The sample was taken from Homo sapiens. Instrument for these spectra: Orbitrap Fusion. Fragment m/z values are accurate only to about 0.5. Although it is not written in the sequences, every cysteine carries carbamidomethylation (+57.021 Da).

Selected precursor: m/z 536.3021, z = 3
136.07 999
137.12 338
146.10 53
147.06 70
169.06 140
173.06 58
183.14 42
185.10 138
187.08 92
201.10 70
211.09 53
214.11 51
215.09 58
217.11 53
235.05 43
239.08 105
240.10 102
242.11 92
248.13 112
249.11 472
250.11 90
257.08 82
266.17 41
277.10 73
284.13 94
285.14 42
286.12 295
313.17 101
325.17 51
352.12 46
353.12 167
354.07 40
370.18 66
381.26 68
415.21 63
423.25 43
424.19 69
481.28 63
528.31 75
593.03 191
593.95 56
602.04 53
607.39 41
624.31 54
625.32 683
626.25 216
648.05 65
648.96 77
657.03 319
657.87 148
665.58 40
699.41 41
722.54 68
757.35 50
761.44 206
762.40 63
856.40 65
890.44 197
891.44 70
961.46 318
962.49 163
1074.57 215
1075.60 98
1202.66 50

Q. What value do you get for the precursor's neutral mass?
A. The calculation (m/z − 1.00728) × 3 returns 1605.884 Da.

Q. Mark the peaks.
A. 185.10 [y1], 286.12 [y2], 415.21 [y3], 528.31 [y4], 625.32 [y5], 313.17 [y5++], 761.44 [y6], 381.26 [y6++], 890.44 [y7], 961.46 [y8], 481.28 [y8++], 1074.57 [y9], 1202.66 [y10], 602.04 [y10++], 722.54 [y12++], 277.10 [b2], 607.39 [y5-H2O], 593.03 [y10-H2O++], 657.03 [y11-H2O++], 699.41 [b6-H2O], 249.11 [a2], 136.07 [immonium Y], 626.25 [y5 M+1], 762.40 [y6 M+1], 891.44 [y7 M+1], 962.49 [y8 M+1], 1075.60 [y9 M+1]

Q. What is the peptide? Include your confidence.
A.
1. YLQQLAEK(+8)PLETR(+10) (99%)

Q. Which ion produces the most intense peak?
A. The ion at m/z 136.07 is immonium Y, corresponding to the immonium ion of tyrosine.

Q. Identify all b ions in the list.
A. b2.

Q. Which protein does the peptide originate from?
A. AMP deaminase 2 (AMPD2, Q01433), residues 215 to 227.